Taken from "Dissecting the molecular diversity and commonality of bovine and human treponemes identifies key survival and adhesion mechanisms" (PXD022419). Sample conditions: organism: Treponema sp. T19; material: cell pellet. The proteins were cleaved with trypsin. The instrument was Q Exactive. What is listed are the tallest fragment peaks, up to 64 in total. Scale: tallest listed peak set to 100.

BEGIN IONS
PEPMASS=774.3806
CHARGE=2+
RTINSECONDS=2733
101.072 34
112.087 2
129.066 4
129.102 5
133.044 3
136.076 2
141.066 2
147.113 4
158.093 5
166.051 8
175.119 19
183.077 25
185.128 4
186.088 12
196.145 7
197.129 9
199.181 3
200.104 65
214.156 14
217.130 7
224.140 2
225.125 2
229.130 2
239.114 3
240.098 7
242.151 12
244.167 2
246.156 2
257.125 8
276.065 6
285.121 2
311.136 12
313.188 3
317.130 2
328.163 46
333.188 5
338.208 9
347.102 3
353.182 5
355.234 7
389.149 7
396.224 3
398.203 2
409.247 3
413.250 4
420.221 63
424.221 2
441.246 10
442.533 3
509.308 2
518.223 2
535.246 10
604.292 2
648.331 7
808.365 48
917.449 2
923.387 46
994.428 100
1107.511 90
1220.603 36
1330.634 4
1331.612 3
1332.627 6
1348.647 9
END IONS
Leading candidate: AQQLLADC[Carbamidomethyl]LDSSAR
Confidence: 0.99
Elemental formula: C62H106N20O24S
Explained intensity: 85%
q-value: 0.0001
Neutral mass: 1546.747 Da
Fragment ions: y1 at 175.119, y2 at 246.156, y3 at 333.188, y4 at 420.221, y5 at 535.246, y6 at 648.331, y7 at 808.365, y8 at 923.387, y9 at 994.428, y10 at 1107.511, y11 at 1220.603, y12 at 1348.647, b2 at 200.104, b3 at 328.163, b4 at 441.246, y1-NH3 at 158.093, y2-NH3 at 229.130, y5-NH3 at 518.223, y12-H2O at 1330.634, y12-NH3 at 1331.612, b2-NH3 at 183.077, b3-NH3 at 311.136, b4-NH3 at 424.221, a4 at 413.250, int(LA) at 185.128, int(QL-CO) at 214.156, int(QL) at 242.151, int(QQ) at 257.125, int(DC[Carbamidomethyl]) at 276.065, int(ADC[Carbamidomethyl]) at 347.102, int(QLL) at 355.234, int(DC[Carbamidomethyl]L) at 389.149, immonium Q at 101.072, immonium R-NH3 at 112.087, immonium C(cam) at 133.044